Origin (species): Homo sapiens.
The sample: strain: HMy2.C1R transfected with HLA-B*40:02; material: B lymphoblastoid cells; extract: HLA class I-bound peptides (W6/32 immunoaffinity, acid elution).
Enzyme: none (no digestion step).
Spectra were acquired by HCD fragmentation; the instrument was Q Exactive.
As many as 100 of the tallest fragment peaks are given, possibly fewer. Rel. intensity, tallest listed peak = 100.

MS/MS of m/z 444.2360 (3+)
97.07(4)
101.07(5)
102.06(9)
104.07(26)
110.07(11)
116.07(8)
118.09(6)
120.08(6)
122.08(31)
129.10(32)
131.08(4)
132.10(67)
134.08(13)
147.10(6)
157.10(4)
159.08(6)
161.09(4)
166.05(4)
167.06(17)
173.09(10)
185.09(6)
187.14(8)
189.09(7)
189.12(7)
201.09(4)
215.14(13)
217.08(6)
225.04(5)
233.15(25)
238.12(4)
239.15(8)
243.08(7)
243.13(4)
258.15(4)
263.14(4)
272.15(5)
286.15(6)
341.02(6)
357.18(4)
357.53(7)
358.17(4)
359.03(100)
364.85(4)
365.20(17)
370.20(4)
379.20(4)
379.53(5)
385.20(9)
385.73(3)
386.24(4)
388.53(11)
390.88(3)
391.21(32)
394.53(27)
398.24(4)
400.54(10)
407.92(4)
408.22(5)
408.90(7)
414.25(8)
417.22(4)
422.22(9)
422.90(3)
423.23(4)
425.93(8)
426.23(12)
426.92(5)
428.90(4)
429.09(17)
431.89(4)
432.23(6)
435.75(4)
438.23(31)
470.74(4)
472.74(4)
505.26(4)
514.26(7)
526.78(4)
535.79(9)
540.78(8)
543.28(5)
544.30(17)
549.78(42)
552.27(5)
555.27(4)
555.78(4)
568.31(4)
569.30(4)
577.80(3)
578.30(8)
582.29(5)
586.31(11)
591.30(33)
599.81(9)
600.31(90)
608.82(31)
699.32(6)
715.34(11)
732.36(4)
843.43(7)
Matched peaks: 102.06: immonium E; 132.10: y1; 215.14: y2-H2O; 233.15: y2; 263.14: b4-H2O^2; 272.15: b4^2; 286.15: b2; 357.18: int(PSAT); 358.17: b6^2; 414.25: b3; 422.22: b7^2; 438.23: precursor-H2O^3; 470.74: b8^2; 505.26: b9-H2O^2; 514.26: b9^2; 540.78: b10-H2O^2; 543.28: b4; 549.78: b10^2; 582.29: b5-H2O; 591.30: b11-H2O^2; 600.31: b5; 715.34: b6; 843.43: b7
Top candidate: REKEGDKPSATI (0.99)
Modifications: none
Elemental formula: C55H95N17O21
Theoretical neutral mass: 1329.6888 Da
Error: -2.0 ppm
Share of listed intensity explained: 35%
Backbone bonds with an ion: 10 of 11
Taxon: Homo sapiens
Neutral mass: 1329.686 Da